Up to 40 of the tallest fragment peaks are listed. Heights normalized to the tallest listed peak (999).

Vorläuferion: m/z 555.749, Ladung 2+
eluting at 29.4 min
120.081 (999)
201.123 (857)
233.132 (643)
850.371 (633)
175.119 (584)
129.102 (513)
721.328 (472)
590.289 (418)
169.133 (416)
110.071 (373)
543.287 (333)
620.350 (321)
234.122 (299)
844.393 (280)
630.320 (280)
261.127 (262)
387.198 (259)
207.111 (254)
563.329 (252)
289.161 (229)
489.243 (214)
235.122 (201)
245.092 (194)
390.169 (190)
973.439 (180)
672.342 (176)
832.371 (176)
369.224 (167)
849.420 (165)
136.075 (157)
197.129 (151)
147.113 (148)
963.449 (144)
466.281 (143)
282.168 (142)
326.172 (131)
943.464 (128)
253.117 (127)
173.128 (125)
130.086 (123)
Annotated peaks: 175.119 (y1 +R), 289.161 (y2 +N), 489.243 (y4 +AE), 590.289 (y5 +T), 721.328 (y6 +M), 850.371 (y7 +E), 963.449 (y8 +L), 261.127 (b2 +M[Oxidation]L), 390.169 (b3 +E), 197.129 (b2-CH4SO), 326.172 (b3-CH4SO), 233.132 (a2)
Best match: M[Oxidation]LEMTAENR (0.99)
Formula: C43H75N13O17S2
Explained intensity: 34%
Cleavages seen: 7 of 8
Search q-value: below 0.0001
Species: Drosophila melanogaster
Neutral mass: 1109.483 Da

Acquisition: Origin (species): Drosophila melanogaster. Proteins were proteolysed with trypsin. Peptides were fragmented with HCD and the spectra were recorded on Q Exactive.